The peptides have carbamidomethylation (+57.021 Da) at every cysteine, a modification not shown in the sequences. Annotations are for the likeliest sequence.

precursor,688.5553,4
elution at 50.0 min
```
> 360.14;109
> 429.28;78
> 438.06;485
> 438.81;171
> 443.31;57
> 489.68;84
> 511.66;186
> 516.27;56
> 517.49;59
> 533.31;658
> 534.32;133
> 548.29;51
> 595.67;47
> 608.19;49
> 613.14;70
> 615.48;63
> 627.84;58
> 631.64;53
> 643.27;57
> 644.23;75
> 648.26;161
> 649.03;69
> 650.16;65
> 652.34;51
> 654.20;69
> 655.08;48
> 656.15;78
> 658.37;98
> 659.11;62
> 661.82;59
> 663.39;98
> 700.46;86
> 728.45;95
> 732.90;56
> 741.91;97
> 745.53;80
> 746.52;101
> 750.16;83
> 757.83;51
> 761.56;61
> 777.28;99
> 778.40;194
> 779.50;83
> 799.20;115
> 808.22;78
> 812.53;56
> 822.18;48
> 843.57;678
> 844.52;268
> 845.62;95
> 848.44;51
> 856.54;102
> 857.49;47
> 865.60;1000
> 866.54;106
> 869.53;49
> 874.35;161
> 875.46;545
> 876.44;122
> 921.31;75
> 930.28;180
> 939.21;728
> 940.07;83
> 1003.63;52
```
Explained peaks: 548.29 = y5+, 663.39 = y6+, 778.40 = y7+, 875.46 = y8+, 1003.63 = y18++, 874.35 = y25+++, 746.52 = b8+, 865.60 = b17++, 939.21 = b18++, 443.31 = y4-H2O+, 728.45 = b8-H2O+, 856.54 = b17-H2O++, 779.50 = y7+ M+1, 876.44 = y8+ M+1
Peptide call: MGQAGSTISNSHAQPFDFPDDSQN(+0.98)AK
Assignment confidence: tentative, 55%
Competing matches: MGQAGSTISNSHAQPFDFPDDSQ(+0.98)NAK - doubtful, 30%
Positional isomers that this scan does not fully resolve.
Protein match: Gap junction alpha-1 protein (Gja1, P23242); Position in protein: 320-345; Protein's organism: Mus musculus; Neutral mass: 2750.192 Da

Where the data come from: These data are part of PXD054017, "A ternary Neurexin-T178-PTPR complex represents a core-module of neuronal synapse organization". Species in the dataset: Mus musculus and Rattus norvegicus. Sample details: material: brain membrane fraction; treatment: affinity purification with anti-XKR6; method: Orbitrap Elite, CID top10. For digestion, trypsin was used. The fragment scans are low resolution (about ±0.5 m/z).